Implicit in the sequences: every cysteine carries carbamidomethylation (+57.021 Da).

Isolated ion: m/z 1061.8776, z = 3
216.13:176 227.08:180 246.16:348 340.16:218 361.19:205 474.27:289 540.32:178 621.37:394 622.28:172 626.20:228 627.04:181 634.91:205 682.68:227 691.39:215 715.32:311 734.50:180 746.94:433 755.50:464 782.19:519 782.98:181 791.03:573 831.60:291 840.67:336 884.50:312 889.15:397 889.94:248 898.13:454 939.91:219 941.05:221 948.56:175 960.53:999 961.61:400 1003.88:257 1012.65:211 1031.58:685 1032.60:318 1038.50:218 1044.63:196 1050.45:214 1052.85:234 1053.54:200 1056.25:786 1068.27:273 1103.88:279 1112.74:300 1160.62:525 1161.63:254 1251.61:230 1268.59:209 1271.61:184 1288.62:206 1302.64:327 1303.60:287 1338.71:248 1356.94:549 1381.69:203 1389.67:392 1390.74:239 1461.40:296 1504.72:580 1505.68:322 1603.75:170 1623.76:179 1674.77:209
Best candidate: QGASKPSRPTEEIQAVDTQEAPEIFLDVK
Est. probability: 0.99
Mods: none
Precursor error: +0.5 ppm
Bonds covered: 16 of 28
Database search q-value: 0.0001
Measured neutral mass: 3182.611 Da
Stretches of unproven order: Q1-K5, P6-E12, P22-E23, V28-K29
Fragment matches:
216.13 176 unassigned
227.08 180 unassigned
246.16 348 y2
340.16 218 unassigned
361.19 205 y3
474.27 289 y4
540.32 178 unassigned
621.37 394 y5
622.28 172 y5 M+1
626.20 228 unassigned
627.04 181 unassigned
634.91 205 b12 2+
682.68 227 unassigned
691.39 215 b13 2+
715.32 311 unassigned
734.50 180 y6
746.94 433 unassigned
755.50 464 b14 2+
782.19 519 unassigned
782.98 181 unassigned
791.03 573 b15 2+
831.60 291 b16-H2O 2+
840.67 336 b16 2+
884.50 312 unassigned
889.15 397 b17-H2O 2+
889.94 248 unassigned
898.13 454 b17 2+
939.91 219 b18-NH3 2+ or b18-H2O 2+
941.05 221 unassigned
948.56 175 b18 2+
960.53 999 y8
961.61 400 y8 M+1
1003.88 257 unassigned
1012.65 211 b19 2+
1031.58 685 y9
1032.60 318 y9 M+1
1038.50 218 unassigned
1044.63 196 unassigned
1050.45 214 unassigned
1052.85 234 unassigned
1053.54 200 unassigned
1056.25 786 precursor-H2O 3+
1068.27 273 unassigned
1103.88 279 unassigned
1112.74 300 b21 2+
1160.62 525 y10
1161.63 254 y10 M+1
1251.61 230 b12-NH3
1268.59 209 b12
1271.61 184 y11-NH3
1288.62 206 y11
1302.64 327 unassigned
1303.60 287 unassigned
1338.71 248 unassigned
1356.94 549 y24 2+
1381.69 203 b13
1389.67 392 y12
1390.74 239 y12 M+1
1461.40 296 unassigned
1504.72 580 y13
1505.68 322 y13 M+1
1603.75 170 y14
1623.76 179 unassigned
1674.77 209 y15

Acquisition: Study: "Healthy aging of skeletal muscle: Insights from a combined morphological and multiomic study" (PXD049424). Biological source: Homo sapiens. Recorded for this sample: material: skeletal muscle biopsy; clinical group: healthy (no neuromuscular disorder); extract: whole tissue protein lysate, tryptic digest. Protein cleavage by trypsin. Note that the data were acquired on Orbitrap Fusion Lumos with HCD fragmentation. Expect fragment mass errors of up to 0.5 m/z.